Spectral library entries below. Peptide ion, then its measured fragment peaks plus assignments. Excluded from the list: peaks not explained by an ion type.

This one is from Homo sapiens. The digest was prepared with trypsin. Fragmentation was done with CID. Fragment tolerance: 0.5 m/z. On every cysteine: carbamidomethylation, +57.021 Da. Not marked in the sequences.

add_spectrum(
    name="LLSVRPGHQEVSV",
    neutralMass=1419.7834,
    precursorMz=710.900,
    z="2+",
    mz_array=np.array([551.5, 559.5, 569.4, 608.9, 643.6, 648.4, 652.5, 666.4, 667.4, 680.5, 702.2, 852.5, 860.6, 988.6, 1008.6, 1194.7]),
    intensity_array=np.array([1138, 4195, 2119, 9999, 2584, 1573, 3918, 5113, 758, 3617, 4402, 2067, 1554, 916, 963, 709]),
    ion=["b(5)-H2O", "b(10) 2+", "b(5)", "b(11) 2+", "b(12)-H2O 2+", "b(6)-H2O", "b(12) 2+", "b(6)", "b(6) M+1", "y(6)-H2O", "parent-H2O 2+", "y(8)", "b(8)", "b(9)", "y(9)", "y(11)"]
)
Match probability: 99%